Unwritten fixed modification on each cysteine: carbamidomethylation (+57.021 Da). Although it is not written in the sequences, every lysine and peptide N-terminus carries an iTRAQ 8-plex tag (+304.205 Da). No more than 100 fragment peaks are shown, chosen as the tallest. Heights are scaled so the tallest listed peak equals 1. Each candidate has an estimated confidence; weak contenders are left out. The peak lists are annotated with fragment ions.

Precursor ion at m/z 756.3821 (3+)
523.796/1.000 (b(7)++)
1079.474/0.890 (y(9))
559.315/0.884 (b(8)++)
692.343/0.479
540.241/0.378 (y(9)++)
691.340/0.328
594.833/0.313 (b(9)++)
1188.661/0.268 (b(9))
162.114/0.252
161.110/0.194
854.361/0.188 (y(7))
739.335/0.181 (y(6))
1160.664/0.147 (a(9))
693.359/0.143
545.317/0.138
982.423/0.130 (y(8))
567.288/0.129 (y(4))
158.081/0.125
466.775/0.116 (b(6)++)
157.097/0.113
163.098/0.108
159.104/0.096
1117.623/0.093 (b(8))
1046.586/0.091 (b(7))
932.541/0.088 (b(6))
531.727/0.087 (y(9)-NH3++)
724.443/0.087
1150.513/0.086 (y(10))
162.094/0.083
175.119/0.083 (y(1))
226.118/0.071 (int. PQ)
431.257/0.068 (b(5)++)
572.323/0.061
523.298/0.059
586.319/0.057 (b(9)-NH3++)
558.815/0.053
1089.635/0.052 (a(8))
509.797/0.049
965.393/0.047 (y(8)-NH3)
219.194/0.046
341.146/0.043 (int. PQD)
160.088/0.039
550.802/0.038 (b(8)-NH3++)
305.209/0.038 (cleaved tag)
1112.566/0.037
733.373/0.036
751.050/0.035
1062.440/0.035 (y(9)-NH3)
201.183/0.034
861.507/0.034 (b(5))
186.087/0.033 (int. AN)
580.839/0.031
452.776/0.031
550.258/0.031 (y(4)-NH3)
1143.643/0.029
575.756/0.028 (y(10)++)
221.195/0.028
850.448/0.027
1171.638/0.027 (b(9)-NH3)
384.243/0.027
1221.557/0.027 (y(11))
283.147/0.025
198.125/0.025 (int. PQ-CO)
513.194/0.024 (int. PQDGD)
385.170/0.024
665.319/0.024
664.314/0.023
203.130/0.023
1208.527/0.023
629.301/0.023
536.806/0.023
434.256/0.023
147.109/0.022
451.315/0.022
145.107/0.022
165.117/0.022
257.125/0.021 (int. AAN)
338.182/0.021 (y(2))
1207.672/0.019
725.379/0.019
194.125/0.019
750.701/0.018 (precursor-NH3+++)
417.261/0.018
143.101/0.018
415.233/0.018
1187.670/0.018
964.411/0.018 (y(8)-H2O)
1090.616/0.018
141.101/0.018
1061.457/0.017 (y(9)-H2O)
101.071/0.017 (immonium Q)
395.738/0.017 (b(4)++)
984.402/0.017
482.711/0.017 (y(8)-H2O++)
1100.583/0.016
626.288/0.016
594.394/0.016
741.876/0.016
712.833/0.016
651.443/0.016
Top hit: RLESAANAAPQDGDTQYR (firm, 99%)
Formula: C87[13C]7H151N30[15N]O34 | Bond coverage: 12 of 17 | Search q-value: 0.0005 | Source protein: Uncharacterized protein (PTTT1_LOCUS16704, A0A8J9T3E8) | Residues: 78-95 | Protein's organism: Phaeodactylum tricornutum | Neutral mass: 2266.124 Da

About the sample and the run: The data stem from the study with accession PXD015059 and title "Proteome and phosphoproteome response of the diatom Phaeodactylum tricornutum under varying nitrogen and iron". Source organism: Phaeodactylum tricornutum. The sample: material: cells. Protein digestion was performed with trypsin. Spectra from LTQ Orbitrap Velos.